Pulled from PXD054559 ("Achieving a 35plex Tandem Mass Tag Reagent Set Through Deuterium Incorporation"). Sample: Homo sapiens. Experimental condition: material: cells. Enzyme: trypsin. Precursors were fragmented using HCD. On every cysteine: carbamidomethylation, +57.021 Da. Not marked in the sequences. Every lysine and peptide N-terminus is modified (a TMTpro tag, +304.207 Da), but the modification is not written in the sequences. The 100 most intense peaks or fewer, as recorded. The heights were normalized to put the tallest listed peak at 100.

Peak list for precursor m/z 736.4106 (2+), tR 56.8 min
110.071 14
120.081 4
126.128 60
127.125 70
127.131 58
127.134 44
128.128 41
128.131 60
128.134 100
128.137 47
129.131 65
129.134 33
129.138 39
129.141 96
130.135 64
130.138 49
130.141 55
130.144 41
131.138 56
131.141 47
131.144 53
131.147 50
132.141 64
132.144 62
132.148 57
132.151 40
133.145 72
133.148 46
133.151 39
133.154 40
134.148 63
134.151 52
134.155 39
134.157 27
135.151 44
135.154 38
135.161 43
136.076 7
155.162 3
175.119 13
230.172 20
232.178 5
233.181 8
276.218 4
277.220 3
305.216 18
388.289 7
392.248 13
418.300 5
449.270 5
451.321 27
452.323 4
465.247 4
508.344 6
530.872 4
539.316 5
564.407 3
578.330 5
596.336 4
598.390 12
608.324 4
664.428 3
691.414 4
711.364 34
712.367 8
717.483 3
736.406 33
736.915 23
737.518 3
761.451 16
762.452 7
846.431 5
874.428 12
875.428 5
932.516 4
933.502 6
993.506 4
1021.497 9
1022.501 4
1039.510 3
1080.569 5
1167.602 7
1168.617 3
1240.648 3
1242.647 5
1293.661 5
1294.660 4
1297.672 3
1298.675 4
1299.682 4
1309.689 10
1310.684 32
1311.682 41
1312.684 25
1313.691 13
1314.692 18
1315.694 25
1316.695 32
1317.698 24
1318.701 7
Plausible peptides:
1. CLLASTYLAR - 0.90
Modifications: only the fixed ones | Precursor error: -8.3 ppm | Share of listed intensity explained: 76% | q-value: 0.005 | Protein: Ubiquitin carboxyl-terminal hydrolase 24 (USP24, Q9UPU5) | Location: 153-162 | Protein's organism: Homo sapiens | Neutral mass: 1470.807 Da | Order not fixed by the main ion series: A4-A9
Explained peaks: reporter = 128.134 | reporter = 129.141 | reporter = 133.145 | reporter = 127.125 | reporter = 129.131 | reporter = 130.135 | reporter = 132.141 | reporter = 134.148 | reporter = 132.144 | reporter = 126.128 | reporter = 128.131 | reporter = 127.131 | reporter = 132.148 | reporter = 131.138 | reporter = 130.141 | reporter = 131.144 | reporter = 134.151 | reporter = 131.147 | reporter = 130.138 | reporter = 131.141 | reporter = 128.137 | reporter = 133.148 | reporter = 127.134 | reporter = 135.151 | reporter = 135.161 | reporter = 128.128 | reporter = 130.144 | reporter = 133.154 | reporter = 132.151 | reporter = 129.138 | reporter = 134.155 | reporter = 133.151 | reporter = 135.154 | reporter = 129.134 | reporter = 134.157 | intact tag = 305.216 | y1 = 175.119 | imm(Y) = 136.076 | b2 = 578.330 | b1 = 465.247 | b3 = 691.414 | b6-H2O = 932.516